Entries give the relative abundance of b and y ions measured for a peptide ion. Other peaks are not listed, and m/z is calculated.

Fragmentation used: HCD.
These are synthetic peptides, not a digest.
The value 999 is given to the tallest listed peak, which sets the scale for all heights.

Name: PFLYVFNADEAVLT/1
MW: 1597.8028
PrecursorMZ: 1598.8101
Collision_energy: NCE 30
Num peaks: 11
245.128 580 b2+
358.213 999 b3+
521.276 983 b4+
620.344 692 b5+
767.413 370 b6+
881.456 116 b7+
952.493 246 b8+
1067.520 182 b9+
1196.562 162 b10+
1267.599 176 b11+
1366.668 71 b12+

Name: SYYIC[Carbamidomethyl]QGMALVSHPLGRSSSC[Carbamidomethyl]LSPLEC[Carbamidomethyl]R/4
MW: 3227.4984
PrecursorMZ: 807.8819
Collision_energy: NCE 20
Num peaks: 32
175.119 32 y1+
251.103 324 b2+
335.150 33 y2+
414.166 501 b3+
527.250 117 b4+
648.312 20 y17+++
674.329 51 y5+
674.329 51 b18+++
681.335 55 y18+++
687.281 31 b5+
732.351 34 b20+++
742.709 35 y20+++
754.851 24 y13++
761.361 24 y6+
786.389 209 y21+++
804.371 169 b14++
805.396 348 y22+++
815.339 34 b6+
823.389 25 b22+++
848.082 215 y23+++
859.919 101 y15++
874.445 25 y7+
901.426 999 y24+++
928.449 60 y16++
939.121 539 y25+++
967.474 26 b17++
971.965 43 y17++
993.475 341 y26+++
1021.499 28 y18++
1078.041 24 y19++
1098.022 35 b20++
1271.620 28 y23++

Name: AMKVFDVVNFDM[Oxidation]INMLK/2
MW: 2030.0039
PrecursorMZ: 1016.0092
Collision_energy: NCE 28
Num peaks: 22
147.113 147 y1+
260.197 153 y2+
331.180 245 b3+
391.237 85 y3+
430.248 999 b4+
505.280 92 y4+
577.317 296 b5+
692.344 442 b6+
765.400 192 y6+
791.412 420 b7+
880.427 486 y7+
886.414 88 b15++
890.480 323 b8+
914.970 328 y15++
1004.523 77 b9+
1027.495 272 y8+
1141.538 657 y9+
1240.606 667 y10+
1339.675 290 y11+
1454.702 306 y12+
1601.770 471 y13+
1700.839 79 y14+